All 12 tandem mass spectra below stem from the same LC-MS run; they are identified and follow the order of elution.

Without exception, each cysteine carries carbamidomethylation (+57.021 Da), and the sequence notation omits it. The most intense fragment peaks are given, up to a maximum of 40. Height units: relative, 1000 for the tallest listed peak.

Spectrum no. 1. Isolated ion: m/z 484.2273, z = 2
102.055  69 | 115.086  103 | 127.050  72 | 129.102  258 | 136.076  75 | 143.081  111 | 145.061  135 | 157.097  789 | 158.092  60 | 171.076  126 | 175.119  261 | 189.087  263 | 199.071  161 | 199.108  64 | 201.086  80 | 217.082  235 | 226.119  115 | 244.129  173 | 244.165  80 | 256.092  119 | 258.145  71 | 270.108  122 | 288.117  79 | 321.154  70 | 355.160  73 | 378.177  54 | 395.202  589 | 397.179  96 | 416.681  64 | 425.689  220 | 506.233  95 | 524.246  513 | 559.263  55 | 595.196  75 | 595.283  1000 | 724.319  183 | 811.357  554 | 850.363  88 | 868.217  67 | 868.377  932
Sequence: VGSEAEGYR (very strong, 99%)
PTMs: none; Formula: C40H62N12O16; Calculated monoisotopic mass: 966.4407 Da; Intensity explained: 89%; Backbone bonds with an ion: 7 of 8; Order not shown by the fragments: G7-Y8
Assignments: 102.055 -> E immonium; 127.050 -> int GS-H2O; 129.102 -> a2; 136.076 -> Y immonium; 145.061 -> int GS; 157.097 -> b2; 158.092 -> y1-NH3; 175.119 -> y1; 189.087 -> int SE-CO; 199.071 -> int SE-H2O; 201.086 -> int EA; 217.082 -> int SE; 226.119 -> b3-H2O; 244.129 -> b3; 270.108 -> int SEA-H2O; 288.117 -> int SEA; 321.154 -> y2-NH3; 355.160 -> b4-H2O; 378.177 -> y3-NH3; 395.202 -> y3; 397.179 -> y7-H2O(2+); 425.689 -> y8-H2O(2+); 506.233 -> y4-H2O; 524.246 -> y4; 595.283 -> y5; 724.319 -> y6; 811.357 -> y7; 850.363 -> y8-H2O; 868.377 -> y8

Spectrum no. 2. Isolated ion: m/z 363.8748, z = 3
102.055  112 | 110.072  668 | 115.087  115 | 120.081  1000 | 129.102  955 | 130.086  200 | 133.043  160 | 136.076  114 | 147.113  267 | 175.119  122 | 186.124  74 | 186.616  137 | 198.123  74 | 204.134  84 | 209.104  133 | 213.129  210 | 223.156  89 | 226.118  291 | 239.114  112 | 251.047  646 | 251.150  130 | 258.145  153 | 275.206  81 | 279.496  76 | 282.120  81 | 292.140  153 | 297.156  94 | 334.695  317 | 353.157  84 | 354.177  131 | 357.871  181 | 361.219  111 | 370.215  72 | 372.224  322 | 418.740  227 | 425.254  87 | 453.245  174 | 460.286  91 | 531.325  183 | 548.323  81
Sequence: EGKGVACLKK (strong, 90%)
PTMs: only the fixed ones; Formula: C46H84N14O14S; Calculated monoisotopic mass: 1088.6012 Da; Intensity explained: 29%; Backbone bonds with an ion: 3 of 9; Order not shown by the fragments: E1-A6, C7-L8
Assignments: 102.055 -> a1; 129.102 -> y1-H2O; 130.086 -> y1-NH3; 133.043 -> C(cam) immonium; 147.113 -> y1; 275.206 -> y2; 297.156 -> b3-H2O; 354.177 -> b4-H2O; 357.871 -> parent-H2O(3+); 453.245 -> b5-H2O; 548.323 -> y4

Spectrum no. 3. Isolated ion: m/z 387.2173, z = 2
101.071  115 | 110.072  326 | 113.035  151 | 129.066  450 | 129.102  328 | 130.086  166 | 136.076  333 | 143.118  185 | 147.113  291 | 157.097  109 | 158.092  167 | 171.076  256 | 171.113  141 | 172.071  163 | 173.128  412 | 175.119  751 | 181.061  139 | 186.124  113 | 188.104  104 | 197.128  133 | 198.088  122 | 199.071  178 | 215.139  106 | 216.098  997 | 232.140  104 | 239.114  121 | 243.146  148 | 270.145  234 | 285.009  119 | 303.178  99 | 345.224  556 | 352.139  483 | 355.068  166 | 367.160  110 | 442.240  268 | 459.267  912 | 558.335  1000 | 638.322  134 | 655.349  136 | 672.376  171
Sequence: TNVNGLR (very strong, 99%)
PTMs: none; Formula: C31H56N12O11; Calculated monoisotopic mass: 772.4192 Da; Intensity explained: 53%; Backbone bonds with an ion: 5 of 6; Order not shown by the fragments: G5-L6
Assignments: 143.118 -> int GL-CO; 158.092 -> y1-NH3; 171.113 -> int GL; 172.071 -> int NG; 175.119 -> y1; 188.104 -> a2; 198.088 -> b2-H2O; 199.071 -> b2-NH3; 216.098 -> b2; 345.224 -> y3; 442.240 -> y4-NH3; 459.267 -> y4; 558.335 -> y5; 655.349 -> y6-NH3; 672.376 -> y6

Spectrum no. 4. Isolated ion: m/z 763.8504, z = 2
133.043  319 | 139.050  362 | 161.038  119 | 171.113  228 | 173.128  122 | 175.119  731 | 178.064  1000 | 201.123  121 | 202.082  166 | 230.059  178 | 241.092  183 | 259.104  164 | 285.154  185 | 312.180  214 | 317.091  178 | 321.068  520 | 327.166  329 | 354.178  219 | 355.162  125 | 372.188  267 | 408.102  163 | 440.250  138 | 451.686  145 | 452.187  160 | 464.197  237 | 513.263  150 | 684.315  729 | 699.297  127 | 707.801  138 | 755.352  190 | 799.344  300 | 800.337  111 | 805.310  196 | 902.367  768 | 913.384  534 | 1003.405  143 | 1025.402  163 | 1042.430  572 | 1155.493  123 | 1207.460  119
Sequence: IGNSLENDGNSNHR (very strong, 99%)
PTMs: none; Formula: C59H95N23O25; Calculated monoisotopic mass: 1525.6869 Da; Intensity explained: 46%; Backbone bonds with an ion: 9 of 13; Order not shown by the fragments: I1-G2, G9-N12
Assignments: 171.113 -> b2; 173.128 -> int SL-CO; 175.119 -> y1; 201.123 -> int SL; 202.082 -> int NS; 241.092 -> int GNS-H2O; 259.104 -> int GNS; 285.154 -> b3; 312.180 -> y2; 354.178 -> b4-H2O; 355.162 -> b4-NH3; 372.188 -> b4; 684.315 -> y6; 799.344 -> y7; 913.384 -> y8; 1025.402 -> y9-NH3; 1042.430 -> y9

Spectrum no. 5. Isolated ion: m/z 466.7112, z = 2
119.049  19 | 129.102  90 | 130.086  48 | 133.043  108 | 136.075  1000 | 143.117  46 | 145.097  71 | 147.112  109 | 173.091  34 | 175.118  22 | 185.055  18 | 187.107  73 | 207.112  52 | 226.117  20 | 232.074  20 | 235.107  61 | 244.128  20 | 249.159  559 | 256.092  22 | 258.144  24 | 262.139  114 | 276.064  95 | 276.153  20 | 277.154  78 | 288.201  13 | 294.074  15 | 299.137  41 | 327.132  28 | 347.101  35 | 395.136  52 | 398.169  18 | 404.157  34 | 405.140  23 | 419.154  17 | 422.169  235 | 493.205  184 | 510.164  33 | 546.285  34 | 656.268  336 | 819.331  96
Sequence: LYYACDK (very strong, 99%)
PTMs: only the fixed ones; Formula: C42H61N9O13S; Calculated monoisotopic mass: 931.4110 Da; Intensity explained: 89%; Backbone bonds with an ion: 6 of 6; Order not shown by the fragments: none
Assignments: 129.102 -> y1-H2O; 130.086 -> y1-NH3; 133.043 -> C(cam) immonium; 136.075 -> Y immonium; 147.112 -> y1; 207.112 -> int YA-CO; 232.074 -> int AC; 235.107 -> int YA; 244.128 -> y2-H2O; 249.159 -> a2; 262.139 -> y2; 276.064 -> int CD; 277.154 -> b2; 299.137 -> int YY-CO; 327.132 -> int YY; 347.101 -> int ACD; 395.136 -> int YAC; 398.169 -> int YYA; 404.157 -> y3-H2O; 405.140 -> y3-NH3; 422.169 -> y3; 493.205 -> y4; 510.164 -> int YACD; 656.268 -> y5; 819.331 -> y6

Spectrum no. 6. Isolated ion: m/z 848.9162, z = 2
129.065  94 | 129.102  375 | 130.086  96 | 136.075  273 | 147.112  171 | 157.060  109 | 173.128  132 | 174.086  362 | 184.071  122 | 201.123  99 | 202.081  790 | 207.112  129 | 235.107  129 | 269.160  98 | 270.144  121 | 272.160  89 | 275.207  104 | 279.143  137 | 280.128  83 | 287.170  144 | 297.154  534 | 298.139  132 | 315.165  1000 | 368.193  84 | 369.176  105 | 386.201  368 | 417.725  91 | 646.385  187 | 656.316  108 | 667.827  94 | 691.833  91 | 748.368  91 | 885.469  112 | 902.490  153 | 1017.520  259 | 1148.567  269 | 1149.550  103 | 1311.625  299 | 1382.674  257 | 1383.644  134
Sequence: NSIAYMDQQSGNLKK (very strong, 99%)
PTMs: none; Formula: C71H117N21O25S; Calculated monoisotopic mass: 1695.8250 Da; Intensity explained: 87%; Backbone bonds with an ion: 9 of 14; Order not shown by the fragments: N1-S2, S10-L13
Assignments: 129.102 -> y1-H2O; 130.086 -> y1-NH3; 136.075 -> Y immonium; 147.112 -> y1; 173.128 -> int SI-CO; 174.086 -> a2; 184.071 -> b2-H2O; 201.123 -> int SI; 202.081 -> b2; 207.112 -> int AY-CO; 235.107 -> int AY; 272.160 -> int SIA; 275.207 -> y2; 287.170 -> a3; 297.154 -> b3-H2O; 298.139 -> b3-NH3; 315.165 -> b3; 368.193 -> b4-H2O; 369.176 -> b4-NH3; 386.201 -> b4; 646.385 -> y6; 656.316 -> y11(2+); 691.833 -> y12(2+); 748.368 -> y13(2+); 885.469 -> y8-NH3; 902.490 -> y8; 1017.520 -> y9; 1148.567 -> y10; 1311.625 -> y11; 1382.674 -> y12

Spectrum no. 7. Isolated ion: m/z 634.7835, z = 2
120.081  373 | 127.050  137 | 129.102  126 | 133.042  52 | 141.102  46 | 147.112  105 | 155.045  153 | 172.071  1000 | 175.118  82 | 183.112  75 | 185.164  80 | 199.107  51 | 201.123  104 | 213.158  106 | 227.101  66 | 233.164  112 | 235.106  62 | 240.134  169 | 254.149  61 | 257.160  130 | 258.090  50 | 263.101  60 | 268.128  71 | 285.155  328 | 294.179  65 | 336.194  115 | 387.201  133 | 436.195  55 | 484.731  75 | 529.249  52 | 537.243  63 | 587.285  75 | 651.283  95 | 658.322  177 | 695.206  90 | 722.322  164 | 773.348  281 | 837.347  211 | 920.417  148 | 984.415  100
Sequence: GNLFDANTM[Oxidation]NR (strong, 90%)
PTMs: oxidation on M9; Formula: C51H81N17O19S; Calculated monoisotopic mass: 1267.5615 Da; Intensity explained: 66%; Backbone bonds with an ion: 8 of 10; Order not shown by the fragments: G1-N2, M9-N10
Assignments: 120.081 -> F immonium; 155.045 -> b2-NH3; 172.071 -> b2; 175.118 -> y1; 235.106 -> int FD-CO; 257.160 -> a3; 263.101 -> int FD; 268.128 -> b3-NH3; 285.155 -> b3; 436.195 -> y3; 537.243 -> y4; 587.285 -> y5-CH4SO; 651.283 -> y5; 658.322 -> y6-CH4SO; 722.322 -> y6; 773.348 -> y7-CH4SO; 837.347 -> y7; 920.417 -> y8-CH4SO; 984.415 -> y8

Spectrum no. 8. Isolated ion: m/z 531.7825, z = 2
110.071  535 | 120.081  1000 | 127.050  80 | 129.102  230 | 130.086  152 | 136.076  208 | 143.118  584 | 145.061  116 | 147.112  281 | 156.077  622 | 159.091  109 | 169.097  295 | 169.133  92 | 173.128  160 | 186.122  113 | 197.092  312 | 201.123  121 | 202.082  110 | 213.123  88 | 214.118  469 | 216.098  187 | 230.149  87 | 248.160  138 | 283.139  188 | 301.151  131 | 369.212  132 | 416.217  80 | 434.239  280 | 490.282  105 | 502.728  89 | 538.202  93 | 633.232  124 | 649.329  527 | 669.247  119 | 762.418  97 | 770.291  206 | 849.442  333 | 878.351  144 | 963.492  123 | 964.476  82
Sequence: VNSLSQWTK (very strong, 99%)
PTMs: none; Formula: C47H75N13O15; Calculated monoisotopic mass: 1061.5506 Da; Intensity explained: 41%; Backbone bonds with an ion: 7 of 8; Order not shown by the fragments: S5-Q6
Assignments: 129.102 -> y1-H2O; 130.086 -> y1-NH3; 147.112 -> y1; 159.091 -> W immonium; 186.122 -> a2; 197.092 -> b2-NH3; 214.118 -> b2; 230.149 -> y2-H2O; 248.160 -> y2; 283.139 -> b3-H2O; 301.151 -> b3; 416.217 -> y7-H2O(2+); 434.239 -> y3; 649.329 -> y5; 762.418 -> y6; 849.442 -> y7; 963.492 -> y8

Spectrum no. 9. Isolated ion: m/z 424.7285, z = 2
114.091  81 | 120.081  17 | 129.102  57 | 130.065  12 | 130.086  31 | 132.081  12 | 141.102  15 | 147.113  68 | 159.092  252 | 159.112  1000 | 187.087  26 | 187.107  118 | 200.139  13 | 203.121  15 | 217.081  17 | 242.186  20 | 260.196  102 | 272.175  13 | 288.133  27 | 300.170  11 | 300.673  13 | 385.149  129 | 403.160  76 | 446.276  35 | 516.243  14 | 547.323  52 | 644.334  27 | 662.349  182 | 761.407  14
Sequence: SVDTWLK (very strong, 99%)
PTMs: none; Formula: C39H61N9O12; Calculated monoisotopic mass: 847.4440 Da; Intensity explained: 91%; Backbone bonds with an ion: 5 of 6; Order not shown by the fragments: S1-V2
Assignments: 129.102 -> y1-H2O; 130.086 -> y1-NH3; 147.113 -> y1; 159.092 -> W immonium; 159.112 -> a2; 187.107 -> b2; 217.081 -> int DT; 242.186 -> y2-H2O; 260.196 -> y2; 272.175 -> int WL-CO; 288.133 -> int TW; 300.170 -> int WL; 385.149 -> int DTW-H2O; 403.160 -> int DTW; 446.276 -> y3; 516.243 -> int DTWL; 547.323 -> y4; 644.334 -> y5-H2O; 662.349 -> y5

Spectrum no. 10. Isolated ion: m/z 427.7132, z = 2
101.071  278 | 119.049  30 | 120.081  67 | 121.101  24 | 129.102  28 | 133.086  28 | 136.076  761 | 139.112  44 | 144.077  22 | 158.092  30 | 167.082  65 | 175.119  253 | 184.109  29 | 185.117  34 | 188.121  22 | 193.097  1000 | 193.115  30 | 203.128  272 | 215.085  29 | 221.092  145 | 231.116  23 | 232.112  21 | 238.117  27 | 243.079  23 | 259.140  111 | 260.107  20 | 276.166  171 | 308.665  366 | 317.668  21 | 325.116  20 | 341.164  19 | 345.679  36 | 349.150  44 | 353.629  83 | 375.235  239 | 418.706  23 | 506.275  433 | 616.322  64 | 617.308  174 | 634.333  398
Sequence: GYQMVTR (very strong, 99%)
PTMs: none; Formula: C36H59N11O11S; Calculated monoisotopic mass: 853.4116 Da; Intensity explained: 83%; Backbone bonds with an ion: 5 of 6; Order not shown by the fragments: G1-Y2
Assignments: 101.071 -> Q immonium; 136.076 -> Y immonium; 158.092 -> y1-NH3; 175.119 -> y1; 193.097 -> a2; 221.092 -> b2; 231.116 -> int MV; 232.112 -> int QM-CO; 259.140 -> y2-NH3; 260.107 -> int QM; 276.166 -> y2; 308.665 -> y5-H2O(2+); 317.668 -> y5(2+); 349.150 -> b3; 375.235 -> y3; 418.706 -> parent-H2O(2+); 506.275 -> y4; 616.322 -> y5-H2O; 617.308 -> y5-NH3; 634.333 -> y5

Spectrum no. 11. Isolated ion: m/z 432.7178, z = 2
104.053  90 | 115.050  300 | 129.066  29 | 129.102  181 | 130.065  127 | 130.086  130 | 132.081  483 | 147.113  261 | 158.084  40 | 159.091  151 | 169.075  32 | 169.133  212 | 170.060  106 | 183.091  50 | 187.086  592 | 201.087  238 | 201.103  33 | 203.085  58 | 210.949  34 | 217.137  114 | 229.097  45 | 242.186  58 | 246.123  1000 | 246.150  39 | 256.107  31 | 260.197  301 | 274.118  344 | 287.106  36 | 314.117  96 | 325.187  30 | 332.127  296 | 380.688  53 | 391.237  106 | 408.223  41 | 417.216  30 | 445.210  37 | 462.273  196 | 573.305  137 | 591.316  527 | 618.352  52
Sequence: SWEAMLK (very strong, 99%)
PTMs: none; Formula: C39H61N9O11S; Calculated monoisotopic mass: 863.4211 Da; Intensity explained: 64%; Backbone bonds with an ion: 5 of 6; Order not shown by the fragments: S1-W2
Assignments: 104.053 -> M immonium; 129.102 -> y1-H2O; 130.086 -> y1-NH3; 147.113 -> y1; 159.091 -> W immonium; 201.087 -> int EA; 203.085 -> int AM; 242.186 -> y2-H2O; 246.123 -> a2; 256.107 -> b2-H2O; 260.197 -> y2; 274.118 -> b2; 314.117 -> int EAM-H2O; 332.127 -> int EAM; 380.688 -> y6-NH3(2+); 391.237 -> y3; 445.210 -> int EAML; 462.273 -> y4; 573.305 -> y5-H2O; 591.316 -> y5

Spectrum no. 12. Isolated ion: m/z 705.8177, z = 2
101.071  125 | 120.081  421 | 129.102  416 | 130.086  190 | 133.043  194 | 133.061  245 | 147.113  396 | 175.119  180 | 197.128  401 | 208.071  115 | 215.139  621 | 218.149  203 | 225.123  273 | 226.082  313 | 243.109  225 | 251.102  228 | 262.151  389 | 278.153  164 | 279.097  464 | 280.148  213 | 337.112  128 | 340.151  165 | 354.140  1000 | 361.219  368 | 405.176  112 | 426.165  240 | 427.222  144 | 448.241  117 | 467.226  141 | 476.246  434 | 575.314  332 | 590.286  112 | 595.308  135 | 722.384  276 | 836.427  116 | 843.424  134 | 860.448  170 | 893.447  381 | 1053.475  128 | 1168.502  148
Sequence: ELDCGNFVDVSR (very strong, 99%)
PTMs: only the fixed ones; Formula: C58H91N17O22S; Calculated monoisotopic mass: 1409.6245 Da; Intensity explained: 42%; Backbone bonds with an ion: 10 of 11; Order not shown by the fragments: E1-L2
Assignments: 120.081 -> F immonium; 133.043 -> C(cam) immonium; 175.119 -> y1; 215.139 -> a2; 225.123 -> b2-H2O; 262.151 -> y2; 340.151 -> b3-H2O; 361.219 -> y3; 476.246 -> y4; 575.314 -> y5; 722.384 -> y6; 836.427 -> y7; 893.447 -> y8; 1053.475 -> y9; 1168.502 -> y10

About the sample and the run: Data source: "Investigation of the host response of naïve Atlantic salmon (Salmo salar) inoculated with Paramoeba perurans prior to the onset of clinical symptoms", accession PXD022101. The sample was sourced from Salmo salar. Sample details: material: blood serum. Proteins were cut into peptides with trypsin. The fragmentation method was HCD, and the measurements were made on Q Exactive.